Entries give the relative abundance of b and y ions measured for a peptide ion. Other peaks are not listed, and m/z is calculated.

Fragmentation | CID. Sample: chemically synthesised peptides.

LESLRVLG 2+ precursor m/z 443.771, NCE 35
(189.123, 4) = y2+
(243.134, 49) = b2+
(288.192, 1) = y3+
(330.166, 5) = b3+
(349.713, 6) = b6++
(387.229, 1) = y7++
(406.255, 60) = b7++
(557.377, 6) = y5+
(599.351, 4) = b5+
(644.409, 100) = y6+
(698.420, 15) = b6+
(773.452, 5) = y7+

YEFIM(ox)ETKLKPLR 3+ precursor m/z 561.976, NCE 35
(293.113, 14) = b2+
(385.256, 6) = y3+
(428.292, 4) = y7++
(440.182, 4) = b3+
(492.814, 2) = y8++
(513.351, 3) = y4+
(529.747, 1) = b8++
(553.266, 4) = b4+
(566.331, 2) = y9++
(622.873, 16) = y10++
(626.435, 3) = y5+
(696.408, 100) = y11++
(755.405, 1) = b12++
(760.929, 15) = y12++
(855.577, 1) = y7+

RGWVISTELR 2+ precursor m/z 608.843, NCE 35
(175.119, 4) = y1+
(288.203, 73) = y2+
(400.209, 2) = b3+
(499.278, 6) = b4+
(518.293, 1) = y4+
(612.362, 2) = b5+
(699.394, 3) = b6+
(718.409, 7) = y6+
(800.441, 6) = b7+
(817.478, 4) = y7+
(929.484, 100) = b8+
(1003.557, 5) = y8+
(1042.568, 13) = b9+
(1060.579, 15) = y9+

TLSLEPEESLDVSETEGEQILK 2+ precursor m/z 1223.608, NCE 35
(373.281, 1) = y3+
(501.340, 6) = y4+
(544.298, 9) = b5+
(630.382, 1) = y5+
(687.404, 14) = y6+
(770.393, 7) = b7+
(816.446, 9) = y7+
(838.915, 2) = y15++
(899.436, 7) = b8+
(917.494, 24) = y8+
(951.963, 80) = y17++
(986.468, 5) = b9+
(1016.484, 10) = y18++
(1046.536, 20) = y9+
(1073.026, 3) = y19++
(1099.552, 13) = b10+
(1116.542, 29) = y20++
(1133.568, 100) = y10+
(1173.084, 3) = y21++
(1214.579, 3) = b11+
(1232.637, 16) = y11+
(1313.647, 20) = b12+
(1347.664, 42) = y12+
(1400.679, 5) = b13+
(1460.748, 13) = y13+
(1529.722, 5) = b14+
(1547.780, 24) = y14+
(1630.769, 2) = b15+
(1676.823, 8) = y15+
(1759.812, 4) = b16+
(1805.865, 2) = y16+
(1902.918, 72) = y17+
(1945.876, 2) = b18+

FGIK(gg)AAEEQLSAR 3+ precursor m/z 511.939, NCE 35
(175.119, 6) = y1+
(205.097, 6) = b2+
(223.640, 2) = y4++
(246.156, 16) = y2+
(287.669, 8) = y5++
(316.182, 1) = b5++
(318.181, 9) = b3+
(333.188, 100) = y3+
(352.190, 15) = y6++
(416.712, 13) = y7++
(446.272, 84) = y4+
(452.230, 12) = y8++
(480.743, 39) = b8++
(487.749, 18) = y9++
(544.772, 68) = b9++
(560.319, 19) = b4+
(574.331, 49) = y5+
(601.314, 46) = b10++
(608.818, 47) = y10++
(631.356, 19) = b5+
(644.830, 9) = b11++
(665.360, 16) = y11++
(680.349, 4) = b12++
(693.870, 14) = y12++
(702.393, 24) = b6+
(703.373, 28) = y6+
(831.436, 22) = b7+
(832.416, 13) = y7+
(960.479, 7) = b8+
(1088.537, 4) = b9+